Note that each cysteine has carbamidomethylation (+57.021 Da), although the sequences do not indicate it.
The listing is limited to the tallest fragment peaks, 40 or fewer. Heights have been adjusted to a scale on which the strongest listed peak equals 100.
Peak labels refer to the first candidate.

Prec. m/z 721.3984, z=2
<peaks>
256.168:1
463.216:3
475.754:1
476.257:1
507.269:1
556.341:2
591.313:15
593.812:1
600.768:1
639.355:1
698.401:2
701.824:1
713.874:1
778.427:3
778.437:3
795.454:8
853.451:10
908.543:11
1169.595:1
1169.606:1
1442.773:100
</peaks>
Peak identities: 908.543 y8, 795.454 y7, 778.427 y7-NH3, 698.401 y6, 1169.606 y10-NH3, 593.812 y10²⁺, 256.168 b3
Peptide call: AALYDLPAQARPR
Match probability: 0.90
Modified residues: none
Matched intensity: 16%
Bond coverage: 4 of 12
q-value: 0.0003
Protein: 2-oxoacid ferredoxin oxidoreductase Vor (vor, A0A0H3CCR2)
Residues whose order the peaks leave open: A1-L3, Y4-D5, A8-R13

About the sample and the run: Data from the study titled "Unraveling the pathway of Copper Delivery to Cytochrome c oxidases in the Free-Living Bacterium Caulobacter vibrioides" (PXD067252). Sample species: Caulobacter vibrioides NA1000. Experimental condition: strain: NA1000; material: whole cells. Enzymatic digestion was performed using trypsin. The instrument used was timsTOF Pro.